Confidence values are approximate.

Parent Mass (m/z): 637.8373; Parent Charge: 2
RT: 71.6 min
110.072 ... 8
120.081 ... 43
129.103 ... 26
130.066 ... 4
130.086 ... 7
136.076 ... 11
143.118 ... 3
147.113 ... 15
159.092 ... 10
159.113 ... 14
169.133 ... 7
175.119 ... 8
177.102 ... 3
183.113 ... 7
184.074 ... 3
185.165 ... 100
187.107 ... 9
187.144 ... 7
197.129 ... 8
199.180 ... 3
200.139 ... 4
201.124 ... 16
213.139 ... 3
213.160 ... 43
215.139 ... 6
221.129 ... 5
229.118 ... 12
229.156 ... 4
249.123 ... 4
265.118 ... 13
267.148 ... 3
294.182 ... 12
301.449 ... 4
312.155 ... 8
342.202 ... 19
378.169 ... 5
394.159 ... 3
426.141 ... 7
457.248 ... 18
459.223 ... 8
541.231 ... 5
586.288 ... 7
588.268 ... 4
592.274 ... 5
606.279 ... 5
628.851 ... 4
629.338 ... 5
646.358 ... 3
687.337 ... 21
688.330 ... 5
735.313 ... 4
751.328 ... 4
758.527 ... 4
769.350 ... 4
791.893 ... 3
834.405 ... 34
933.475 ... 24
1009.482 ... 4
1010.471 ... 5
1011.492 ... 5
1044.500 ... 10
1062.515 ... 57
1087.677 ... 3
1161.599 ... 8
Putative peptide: LVEVFTEYFK
Match confidence: 99%
Molecular formula: C63H91N11O17
Monoisotopic mass: 1273.6594 Da
Explained intensity: 68%
Backbone bonds with an ion: 8 of 9
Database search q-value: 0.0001
Precursor neutral mass: 1273.660 Da
Residues the ladder does not order: L1-V2
Interpreted peaks: 120.08 -> imm. F, 129.10 -> y1-H2O, 130.09 -> y1-NH3, 136.08 -> imm. Y, 147.11 -> y1, 185.17 -> a2, 201.12 -> internal-VE-CO, 213.16 -> b2, 221.13 -> internal-FT-CO, 229.12 -> internal-VE, 249.12 -> internal-FT, 294.18 -> y2, 342.20 -> b3, 378.17 -> internal-FTE, 394.16 -> internal-TEY, 457.25 -> y3, 541.23 -> internal-FTEY, 586.29 -> y4, 687.34 -> y5, 834.41 -> y6, 933.48 -> y7, 1044.50 -> y8-H2O, 1062.52 -> y8

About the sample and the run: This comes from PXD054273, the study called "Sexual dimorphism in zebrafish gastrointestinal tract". Taxon: Danio rerio. The proteins underwent trypsin digestion. Fragment spectra were generated by HCD and measured on Q Exactive HF.